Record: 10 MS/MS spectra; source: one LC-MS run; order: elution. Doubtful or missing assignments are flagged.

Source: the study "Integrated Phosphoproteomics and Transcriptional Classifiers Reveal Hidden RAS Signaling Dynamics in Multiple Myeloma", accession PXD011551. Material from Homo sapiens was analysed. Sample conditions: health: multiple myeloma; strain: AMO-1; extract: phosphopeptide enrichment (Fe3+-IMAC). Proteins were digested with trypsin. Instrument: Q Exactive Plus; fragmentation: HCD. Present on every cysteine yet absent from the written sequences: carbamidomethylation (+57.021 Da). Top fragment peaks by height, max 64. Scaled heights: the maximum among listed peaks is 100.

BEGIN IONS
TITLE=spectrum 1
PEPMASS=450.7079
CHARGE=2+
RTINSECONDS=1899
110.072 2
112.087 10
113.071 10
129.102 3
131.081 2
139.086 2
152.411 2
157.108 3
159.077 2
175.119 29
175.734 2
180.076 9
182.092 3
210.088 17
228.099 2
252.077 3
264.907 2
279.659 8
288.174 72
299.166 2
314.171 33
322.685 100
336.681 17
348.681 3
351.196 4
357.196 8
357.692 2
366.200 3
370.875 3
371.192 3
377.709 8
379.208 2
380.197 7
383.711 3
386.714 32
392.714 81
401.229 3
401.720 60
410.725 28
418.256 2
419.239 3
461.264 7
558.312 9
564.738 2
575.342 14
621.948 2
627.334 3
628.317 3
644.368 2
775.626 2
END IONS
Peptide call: ASS(ph)RPFR - 0.98
Modifications: phosphorylation on S3
Error: -0.2 ppm
Share of listed intensity explained: 51%
Cleavages seen: 4 of 6
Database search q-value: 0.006
Protein: Transmembrane channel-like protein 8 (TMC8, Q8IU68)
Taxon: Homo sapiens
Identified fragments:
imm R-NH3 112.087
a2 131.081
y1-H2O 157.108
b2 159.077
y1 175.119
b3-H3PO4 228.099
y4-NH3++ 279.659
y4++ 288.174
y5-H3PO4++ 322.685
y6-H3PO4++ 366.200
y3-H2O 401.229
prec-H3PO4++ 401.720
y3 419.239
y4-NH3 558.312
y4 575.342
b6-H3PO4 628.317
y5-H3PO4 644.368

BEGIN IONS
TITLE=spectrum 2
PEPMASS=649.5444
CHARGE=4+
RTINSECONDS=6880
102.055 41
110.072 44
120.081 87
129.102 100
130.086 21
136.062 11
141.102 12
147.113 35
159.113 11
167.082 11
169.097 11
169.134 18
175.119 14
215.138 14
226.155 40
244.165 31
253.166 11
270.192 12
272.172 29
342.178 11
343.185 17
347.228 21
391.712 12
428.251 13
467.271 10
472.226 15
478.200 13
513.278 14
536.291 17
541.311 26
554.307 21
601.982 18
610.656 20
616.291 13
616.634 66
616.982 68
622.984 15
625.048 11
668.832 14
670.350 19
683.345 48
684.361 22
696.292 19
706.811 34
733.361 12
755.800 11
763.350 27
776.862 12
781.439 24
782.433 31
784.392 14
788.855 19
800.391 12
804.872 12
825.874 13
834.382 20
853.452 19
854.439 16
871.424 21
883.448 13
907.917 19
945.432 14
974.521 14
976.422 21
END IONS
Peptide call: LRAGS(ph)SEFDSEHNLTSNEGHSLK - 0.65; or LRAGSS(ph)EFDSEHNLTSNEGHSLK - 0.35
These differ only in where the modification sits.
Protein: RAS protein activator like-3 (RASAL3, Q86YV0)
Taxon: Homo sapiens
Identified fragments (top candidate):
imm E 102.055
imm H 110.072
imm F 120.081
y1-H2O 129.102
y1-NH3 130.086
y1 147.113
int(LT) 215.138
b2-NH3 253.166
b2 270.192
b7-H3PO4++ 342.178
y3 347.228
b5-H3PO4 467.271
y5 541.311
b6-H3PO4 554.307
prec-H3PO4++++ 625.048
y12++ 668.832
y6 670.350
b7-H3PO4 683.345
b13-H3PO4++ 706.811
b13++ 755.800
b14-H3PO4++ 763.350
y14++ 776.862
y7 784.392
y15-NH3++ 825.874
y15++ 834.382
y8 871.424
y16++ 907.917
b9-H3PO4 945.432

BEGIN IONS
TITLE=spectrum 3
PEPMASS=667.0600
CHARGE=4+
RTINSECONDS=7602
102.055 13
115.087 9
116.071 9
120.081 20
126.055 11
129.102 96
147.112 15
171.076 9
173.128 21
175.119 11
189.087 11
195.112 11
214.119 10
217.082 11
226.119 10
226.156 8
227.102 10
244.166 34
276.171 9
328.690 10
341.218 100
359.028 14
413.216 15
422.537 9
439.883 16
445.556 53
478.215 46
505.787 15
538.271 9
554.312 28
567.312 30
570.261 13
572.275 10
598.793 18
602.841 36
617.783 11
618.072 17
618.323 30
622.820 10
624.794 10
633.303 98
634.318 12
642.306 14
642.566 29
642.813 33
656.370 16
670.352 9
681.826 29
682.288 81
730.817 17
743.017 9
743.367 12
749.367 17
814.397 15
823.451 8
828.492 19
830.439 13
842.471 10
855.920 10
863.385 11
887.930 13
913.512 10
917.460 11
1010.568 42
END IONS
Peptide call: RAASS(ph)DQLRDNS(ph)PPPAFKPEPPK - 0.55; or RAAS(ph)SDQLRDNS(ph)PPPAFKPEPPK - 0.45
These differ only in where the modification sits.
Protein: Tight junction protein 2 (TJP2, Q9UDY2)
Taxon: Homo sapiens
Identified fragments (top candidate):
imm E 102.055
imm F 120.081
y1-H2O 129.102
y1 147.112
y2-H2O 226.156
y2 244.166
y3 341.218
int(PPAF) 413.216
y9++ 505.787
y10++ 554.312
y5 567.312
b6-H3PO4 570.261
b11-H3PO4++ 598.793
y11++ 602.841
prec-H3PO4++++ 642.566
prec-H3PO4++++ isotope 642.813
int(PAFKPE) 670.352
b12-H3PO4++ 682.288
b13-H3PO4++ 730.817
y13++ 743.367
y7 842.471
b16-H3PO4++ 863.385
y8 913.512
y9 1010.568

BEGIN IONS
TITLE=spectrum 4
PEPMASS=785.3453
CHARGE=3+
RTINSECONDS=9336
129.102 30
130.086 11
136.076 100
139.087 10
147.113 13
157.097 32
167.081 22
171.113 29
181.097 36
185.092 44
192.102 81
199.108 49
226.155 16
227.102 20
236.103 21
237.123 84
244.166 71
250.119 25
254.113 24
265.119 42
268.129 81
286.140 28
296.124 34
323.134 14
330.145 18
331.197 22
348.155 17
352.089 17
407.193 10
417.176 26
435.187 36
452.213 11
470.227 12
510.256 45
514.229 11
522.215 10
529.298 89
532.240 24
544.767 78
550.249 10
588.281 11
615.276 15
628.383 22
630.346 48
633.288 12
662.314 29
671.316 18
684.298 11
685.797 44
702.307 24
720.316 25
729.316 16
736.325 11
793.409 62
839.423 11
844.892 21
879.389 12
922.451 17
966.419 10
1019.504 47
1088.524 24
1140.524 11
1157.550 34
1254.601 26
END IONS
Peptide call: YTPTSPSYSPSS(ph)PEYTPTSPK - 0.95
Modifications: phosphorylation on S12
Error: +4.3 ppm
Share of listed intensity explained: 72%
Cleavages seen: 12 of 20
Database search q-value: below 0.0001
Protein: DNA-directed RNA polymerase II subunit RPB1 (POLR2A, P24928)
Taxon: Homo sapiens
Identified fragments:
y1-H2O 129.102
y1-NH3 130.086
imm Y 136.076
y1 147.113
y3-H2O++ 157.097
int(SP-H2O) 167.081
int(TP-CO) 171.113
int(TP-H2O) 181.097
int(SP) 185.092
int(TP) 199.108
y2-H2O 226.155
int(PE) 227.102
a2 237.123
y2 244.166
b2 265.119
int(PTS-H2O) 268.129
int(PTS) 286.140
int(PSY-H2O) 330.145
y3 331.197
int(PSY) 348.155
int(PSS(ph)) 352.089
int(SPSY) 435.187
int(PTSPS) 470.227
y9++ 510.256
y5 529.298
b5-H2O 532.240
y10-H3PO4++ 544.767
b5 550.249
y11-H3PO4++ 588.281
y6 630.346
int(PTSPSY) 633.288
y12++ 685.797
y13++ 729.316
y7 793.409
b8-H2O 879.389
y8 922.451
b9-H2O 966.419
y9 1019.504
y10-H3PO4 1088.524

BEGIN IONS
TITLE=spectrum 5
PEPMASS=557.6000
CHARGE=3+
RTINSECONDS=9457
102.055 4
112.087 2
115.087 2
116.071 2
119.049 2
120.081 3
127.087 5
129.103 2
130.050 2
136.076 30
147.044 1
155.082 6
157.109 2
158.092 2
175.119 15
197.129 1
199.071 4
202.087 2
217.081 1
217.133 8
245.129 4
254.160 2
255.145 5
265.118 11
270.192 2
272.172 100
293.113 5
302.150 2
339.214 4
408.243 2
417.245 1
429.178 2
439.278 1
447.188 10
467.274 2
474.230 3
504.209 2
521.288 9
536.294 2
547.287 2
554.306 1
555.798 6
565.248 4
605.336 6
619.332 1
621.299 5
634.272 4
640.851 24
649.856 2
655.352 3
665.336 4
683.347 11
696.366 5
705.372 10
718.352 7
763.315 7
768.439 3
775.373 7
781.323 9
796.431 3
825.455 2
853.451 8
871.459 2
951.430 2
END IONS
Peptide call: YEAVS(ph)PERLELER - 0.95
Modifications: phosphorylation on S5
Error: +4.1 ppm
Share of listed intensity explained: 32%
Cleavages seen: 5 of 12
Protein: Mastermind-like protein 1 (MAML1, Q92585)
Taxon: Homo sapiens
Identified fragments:
imm E 102.055
imm R-NH3 112.087
imm Y 136.076
y1-H2O 157.109
y1-NH3 158.092
y1 175.119
a2 265.118
b2 293.113
y6++ 408.243
y3 417.245
y8++ 521.288
y9-H3PO4++ 555.798
y10-H3PO4++ 605.336
y11-H3PO4++ 640.851
y12-H3PO4++ 705.372

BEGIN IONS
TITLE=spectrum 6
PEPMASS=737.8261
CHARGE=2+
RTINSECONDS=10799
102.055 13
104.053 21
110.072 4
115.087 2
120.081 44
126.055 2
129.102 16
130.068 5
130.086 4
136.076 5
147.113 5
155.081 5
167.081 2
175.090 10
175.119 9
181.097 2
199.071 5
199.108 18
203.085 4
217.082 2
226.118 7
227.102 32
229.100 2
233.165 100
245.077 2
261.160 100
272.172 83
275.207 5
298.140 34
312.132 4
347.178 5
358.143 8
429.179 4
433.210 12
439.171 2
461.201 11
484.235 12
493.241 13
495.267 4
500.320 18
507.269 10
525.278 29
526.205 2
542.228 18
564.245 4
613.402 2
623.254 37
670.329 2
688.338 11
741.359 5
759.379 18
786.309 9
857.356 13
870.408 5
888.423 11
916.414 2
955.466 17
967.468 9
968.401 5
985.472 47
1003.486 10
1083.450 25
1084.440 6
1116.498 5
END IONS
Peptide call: FLMPEAYPSS(ph)PR - 0.98
Modifications: phosphorylation on S10
Error: +0.9 ppm
Share of listed intensity explained: 76%
Cleavages seen: 8 of 11
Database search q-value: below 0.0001
Protein: Signal-induced proliferation-associated 1-like protein 1 (SIPA1L1, O43166)
Taxon: Homo sapiens
Identified fragments:
imm E 102.055
imm M 104.053
imm F 120.081
imm Y 136.076
y1 175.119
int(PE-CO) 199.108
int(PE) 227.102
int(MP) 229.100
a2 233.165
b2 261.160
y2 272.172
int(PEA) 298.140
int(MPE) 358.143
y7++ 429.179
y3 439.171
int(PEAY) 461.201
y9-H3PO4++ 493.241
y5-H3PO4 525.278
y4 526.205
y9++ 542.228
y5 623.254
y6-H3PO4 688.338
y7-H3PO4 759.379
y7 857.356
y8-H3PO4 888.423
y9-H3PO4 985.472
y9 1083.450

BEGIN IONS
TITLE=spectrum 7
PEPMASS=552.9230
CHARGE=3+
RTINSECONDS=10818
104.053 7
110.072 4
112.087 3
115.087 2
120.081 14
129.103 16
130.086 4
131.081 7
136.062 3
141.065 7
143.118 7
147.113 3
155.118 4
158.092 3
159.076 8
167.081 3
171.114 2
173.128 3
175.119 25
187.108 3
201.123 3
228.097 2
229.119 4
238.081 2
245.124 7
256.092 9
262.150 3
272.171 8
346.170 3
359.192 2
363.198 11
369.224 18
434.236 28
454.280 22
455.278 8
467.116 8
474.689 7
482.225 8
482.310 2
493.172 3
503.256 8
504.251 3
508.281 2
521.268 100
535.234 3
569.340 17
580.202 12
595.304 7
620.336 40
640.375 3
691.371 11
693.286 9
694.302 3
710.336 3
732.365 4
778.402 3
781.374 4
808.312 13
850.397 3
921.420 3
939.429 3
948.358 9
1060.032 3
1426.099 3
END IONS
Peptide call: S(ph)PSDLLDASAVSATSR - 0.90; or SPS(ph)DLLDASAVSATSR - 0.05
These differ only in where the modification sits.
Modifications: phosphorylation on S1
Error: +4.1 ppm
Share of listed intensity explained: 64%
Cleavages seen: 12 of 15
Protein: Syntaxin-10 (STX10, O60499)
Taxon: Homo sapiens
Identified fragments (top candidate):
imm R-NH3 112.087
int(AS-CO) 131.081
int(AS-H2O) 141.065
int(AV-CO) 143.118
y1-NH3 158.092
int(AS) 159.076
b2-H3PO4 167.081
int(AV) 171.114
y1 175.119
int(VS) 187.108
int(DL-CO) 201.123
int(DL) 229.119
y2-NH3 245.124
y2 262.150
y3-NH3 346.170
int(VSAT) 359.192
y3 363.198
y4 434.236
b4 467.116
b5-H3PO4 482.225
y5-H2O 503.256
y5 521.268
b5 580.202
b6-H3PO4 595.304
y6 620.336
y7 691.371
b6 693.286
b7-H3PO4 710.336
y8 778.402
b8-H3PO4 781.374
b7 808.312

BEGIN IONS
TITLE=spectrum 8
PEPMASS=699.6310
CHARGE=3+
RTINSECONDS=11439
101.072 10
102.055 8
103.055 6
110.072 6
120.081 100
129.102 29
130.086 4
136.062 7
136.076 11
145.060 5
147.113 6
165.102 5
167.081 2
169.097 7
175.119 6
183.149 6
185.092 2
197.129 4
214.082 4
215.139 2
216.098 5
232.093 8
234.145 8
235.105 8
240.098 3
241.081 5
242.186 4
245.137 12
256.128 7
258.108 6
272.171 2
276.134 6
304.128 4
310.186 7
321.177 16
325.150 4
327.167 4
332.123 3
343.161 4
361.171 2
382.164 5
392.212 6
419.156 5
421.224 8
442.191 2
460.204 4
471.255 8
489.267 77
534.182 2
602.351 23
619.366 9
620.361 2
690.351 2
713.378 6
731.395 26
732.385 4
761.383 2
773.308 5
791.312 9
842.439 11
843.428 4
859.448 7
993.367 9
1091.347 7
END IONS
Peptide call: SGSLDDS(ph)FSDFQELPASSK - 0.60; or SGSLDDSFS(ph)DFQELPASSK - 0.35
These differ only in where the modification sits.
Protein: Synergin gamma (SYNRG, Q9UMZ2)
Taxon: Homo sapiens
Identified fragments (top candidate):
imm Q 101.072
imm E 102.055
imm F 120.081
y1-H2O 129.102
y1-NH3 130.086
b2 145.060
y1 147.113
int(PA) 169.097
b3-H2O 214.082
b3 232.093
y2 234.145
int(QE-H2O) 240.098
y5++ 245.137
int(PAS) 256.128
int(QE) 258.108
int(FQ) 276.134
y3 321.177
b4-H2O 327.167
int(PASS) 343.161
y4 392.212
y8-H2O++ 421.224
b5-H2O 442.191
b5 460.204
y5-H2O 471.255
y5 489.267
y6 602.351
y7-H2O 713.378
y7 731.395
b8-H3PO4 791.312
y8 859.448
b10 1091.347

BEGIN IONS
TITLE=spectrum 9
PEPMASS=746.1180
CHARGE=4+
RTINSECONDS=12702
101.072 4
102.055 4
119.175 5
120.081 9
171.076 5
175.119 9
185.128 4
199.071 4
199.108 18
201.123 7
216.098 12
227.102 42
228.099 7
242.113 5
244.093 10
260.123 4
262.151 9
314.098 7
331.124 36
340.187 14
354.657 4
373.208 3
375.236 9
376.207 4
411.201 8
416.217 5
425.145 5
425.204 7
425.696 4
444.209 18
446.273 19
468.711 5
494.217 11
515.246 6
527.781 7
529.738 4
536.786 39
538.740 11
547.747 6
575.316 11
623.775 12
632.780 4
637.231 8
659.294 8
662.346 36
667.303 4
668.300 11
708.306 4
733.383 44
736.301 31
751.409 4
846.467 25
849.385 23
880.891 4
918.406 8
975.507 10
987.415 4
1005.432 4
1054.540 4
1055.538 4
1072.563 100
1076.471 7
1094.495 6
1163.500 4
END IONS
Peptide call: TRS(ph)PDVISSASTALSQDIPEIASEALSR - 0.95
Modifications: phosphorylation on S3
Error: +1.3 ppm
Share of listed intensity explained: 84%
Cleavages seen: 15 of 27
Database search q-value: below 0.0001
Protein: Enhancer of mRNA-decapping protein 4 (EDC4, Q6P2E9)
Taxon: Homo sapiens
Identified fragments:
imm Q 101.072
imm E 102.055
y1 175.119
int(AL) 185.128
int(PE-CO) 199.108
int(IS) 201.123
int(SQ) 216.098
int(PE) 227.102
int(AST-H2O) 242.113
int(QD) 244.093
int(AST) 260.123
y2 262.151
int(SQD) 331.124
int(IPE) 340.187
int(STAL) 373.208
y3 375.236
b7-H3PO4++ 376.207
int(LSQD) 444.209
y4 446.273
b8++ 468.711
y10-H2O++ 527.781
y10++ 536.786
b10-H2O++ 538.740
b10++ 547.747
y5 575.316
b12-H2O++ 632.780
b5 637.231
y6 662.346
b13-H2O++ 668.300
a6 708.306
y7 733.383
b6 736.301
b7-H3PO4 751.409
y8 846.467
b7 849.385
b8-H2O 918.406
y9 975.507
b9-H2O 1005.432
y10-NH3 1055.538
y10 1072.563
b10-H2O 1076.471
b10 1094.495
b11-H2O 1163.500

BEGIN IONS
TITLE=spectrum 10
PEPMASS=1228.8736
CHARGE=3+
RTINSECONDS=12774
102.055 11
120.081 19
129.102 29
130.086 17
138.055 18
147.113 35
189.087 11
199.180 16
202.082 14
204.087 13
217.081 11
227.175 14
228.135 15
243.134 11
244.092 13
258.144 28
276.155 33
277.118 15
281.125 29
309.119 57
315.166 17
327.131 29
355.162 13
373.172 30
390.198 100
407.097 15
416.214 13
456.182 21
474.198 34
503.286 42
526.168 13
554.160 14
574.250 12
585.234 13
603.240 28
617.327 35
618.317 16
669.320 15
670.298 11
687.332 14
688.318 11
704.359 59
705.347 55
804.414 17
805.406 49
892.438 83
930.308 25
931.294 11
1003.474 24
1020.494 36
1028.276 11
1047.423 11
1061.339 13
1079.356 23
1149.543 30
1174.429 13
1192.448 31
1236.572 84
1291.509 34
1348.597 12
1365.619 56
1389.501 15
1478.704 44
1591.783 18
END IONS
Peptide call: EGS(ph)AFEDDDMLVSTTTSNLLLESEQSTSNLNEK - 0.95
Modifications: phosphorylation on S3
Error: +1.9 ppm
Share of listed intensity explained: 76%
Cleavages seen: 15 of 32
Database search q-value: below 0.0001
Protein: Double-strand-break repair protein rad21 homolog (RAD21, O60216)
Taxon: Homo sapiens
Identified fragments:
a1 102.055
imm F 120.081
y1-H2O 129.102
y1-NH3 130.086
y1 147.113
int(ST) 189.087
int(LL-CO) 199.180
int(SN) 202.082
int(ES) 217.081
int(LL) 227.175
int(NL) 228.135
int(LE) 243.134
int(NE) 244.092
y2-H2O 258.144
y2 276.155
int(FE) 277.118
int(SNL) 315.166
b4-H3PO4 327.131
y3-NH3 373.172
y3 390.198
b4-H2O 407.097
int(TSNL) 416.214
b5-H3PO4 474.198
y4 503.286
b5-H2O 554.160
b6-H3PO4 603.240
y5 617.327
y6-NH3 687.332
y6 704.359
y7 805.406
y8 892.438
y9-NH3 1003.474
y9 1020.494
b10-H3PO4 1079.356
y10 1149.543
b11-H3PO4 1192.448
y11 1236.572
b12-H3PO4 1291.509
y12-NH3 1348.597
y12 1365.619
b12 1389.501
y13 1478.704
y14 1591.783